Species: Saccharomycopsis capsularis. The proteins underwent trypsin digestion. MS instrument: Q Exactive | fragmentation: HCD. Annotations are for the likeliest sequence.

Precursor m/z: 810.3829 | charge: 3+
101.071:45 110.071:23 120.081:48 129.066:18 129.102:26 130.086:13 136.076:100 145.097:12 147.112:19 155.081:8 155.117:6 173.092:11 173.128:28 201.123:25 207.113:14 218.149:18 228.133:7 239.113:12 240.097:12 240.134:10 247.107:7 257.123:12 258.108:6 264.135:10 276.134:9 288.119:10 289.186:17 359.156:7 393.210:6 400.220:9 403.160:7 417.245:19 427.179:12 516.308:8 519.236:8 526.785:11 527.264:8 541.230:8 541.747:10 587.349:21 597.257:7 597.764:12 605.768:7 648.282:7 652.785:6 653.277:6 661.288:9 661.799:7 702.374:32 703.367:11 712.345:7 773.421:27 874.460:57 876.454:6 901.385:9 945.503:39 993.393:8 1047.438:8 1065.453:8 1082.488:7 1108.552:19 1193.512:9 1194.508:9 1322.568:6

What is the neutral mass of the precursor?
The calculation (m/z − 1.00728) × 3 returns 2428.127 Da.

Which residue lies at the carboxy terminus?
K, that is, lysine.

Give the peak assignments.
* 147.112 = y1 +K
* 218.149 = y2 +A
* 289.186 = y3 +A
* 145.097 = y3(2+)
* 417.245 = y4 +Q
* 516.308 = y5 +V
* 587.349 = y6 +A
* 702.374 = y7 +D
* 773.421 = y8 +A
* 874.460 = y9 +T
* 945.503 = y10 +A
* 1108.552 = y11 +Y
* 201.123 = b2 +LS
* 1065.453 = b10
* 1193.512 = b11 +Q
* 597.257 = b11(2+)
* 661.288 = b12(2+) +Q
* 129.102 = y1-H2O
* 130.086 = y1-NH3
* 400.220 = y4-NH3
* 240.134 = b3-H2O
* 1047.438 = b10-H2O
* 652.785 = b12-NH3(2+)
* 173.128 = a2
* 155.081 = int AT-H2O
* 173.092 = int AT
* 228.133 = int VQ
* 239.113 = int TH
* 257.123 = int QQ
* 258.108 = int ADA
* 276.134 = int FQ
* 288.119 = int TAD
* 359.156 = int ATAD
* 101.071 = immonium Q
* 110.071 = immonium H
* 120.081 = immonium F
* 136.076 = immonium Y
* 1194.508 = b11 M+1

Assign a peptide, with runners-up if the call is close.
LSGYTHDGSFQQYATADAVQAAK, probability 0.99